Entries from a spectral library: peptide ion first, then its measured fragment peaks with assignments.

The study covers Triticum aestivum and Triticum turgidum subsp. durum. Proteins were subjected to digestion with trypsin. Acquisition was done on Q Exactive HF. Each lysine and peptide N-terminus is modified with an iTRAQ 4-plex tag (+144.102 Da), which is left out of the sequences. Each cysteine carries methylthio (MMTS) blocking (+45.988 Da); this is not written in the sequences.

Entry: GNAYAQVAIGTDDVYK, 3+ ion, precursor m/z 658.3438
101.070 74 immonium Q
104.052 24
110.070 45
120.080 61
136.075 184 immonium Y
145.109 200 tag ion
163.106 24
163.119 138
171.112 29 int. VA
175.118 83
200.102 52 int. AQ
209.069 89
227.213 235
230.198 71
231.214 481
233.221 504
256.090 27
258.193 58
275.641 40
280.092 23
291.213 289 y1
311.158 62
319.670 37
331.138 28
375.190 28
387.209 146 b3
404.297 59
454.275 340 y2
462.230 36 y7-18^2+
522.275 57 a4
530.308 39
535.333 45 y3-18
550.270 323 b4
553.345 161 y3
588.325 85
599.277 46
616.305 253
618.820 42
621.309 238 b5
638.332 69
640.258 72
649.853 58
668.370 144 y4
701.406 55
721.373 73 a6
729.387 102
749.367 677 b6
777.427 70
783.399 68 y5
841.418 37
848.438 334 b7
857.438 134
858.431 47
884.444 48 y6
919.465 159 b8
923.439 75
941.468 430 y7
1041.522 51
1054.538 118 y8
1059.522 230
1125.583 59 y9
1172.599 216 b11-18
1218.606 176
1316.705 999
Estimated confidence: 99%